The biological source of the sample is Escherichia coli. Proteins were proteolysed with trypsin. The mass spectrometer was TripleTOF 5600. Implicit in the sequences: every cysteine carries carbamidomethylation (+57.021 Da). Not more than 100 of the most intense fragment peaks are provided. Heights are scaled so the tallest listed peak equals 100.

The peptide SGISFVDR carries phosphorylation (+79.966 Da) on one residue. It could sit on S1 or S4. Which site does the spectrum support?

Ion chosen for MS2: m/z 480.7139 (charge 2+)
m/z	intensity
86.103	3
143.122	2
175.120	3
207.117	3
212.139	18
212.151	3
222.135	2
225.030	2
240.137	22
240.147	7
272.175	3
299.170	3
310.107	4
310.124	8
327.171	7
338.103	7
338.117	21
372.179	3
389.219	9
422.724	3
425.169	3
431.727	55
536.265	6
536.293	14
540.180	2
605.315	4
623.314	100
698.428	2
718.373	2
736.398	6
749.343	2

The peptide is S(+79.97)GISFVDR, with the modification on S1. b3+ at 338.117, y5+ at 623.314 and y6+ at 736.398: consistent with S1, not with S4.

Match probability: 0.99
Assignments: 175.120 [y1+]; 225.030 [b2+]; 240.137 [b3-H3PO4+]; 310.124 [a3+]; 327.171 [b4-H3PO4+]; 338.117 [b3+]; 389.219 [y3+]; 431.727 [parent-H3PO4++]; 536.293 [y4+]; 605.315 [y5-H2O+]; 623.314 [y5+]; 736.398 [y6+]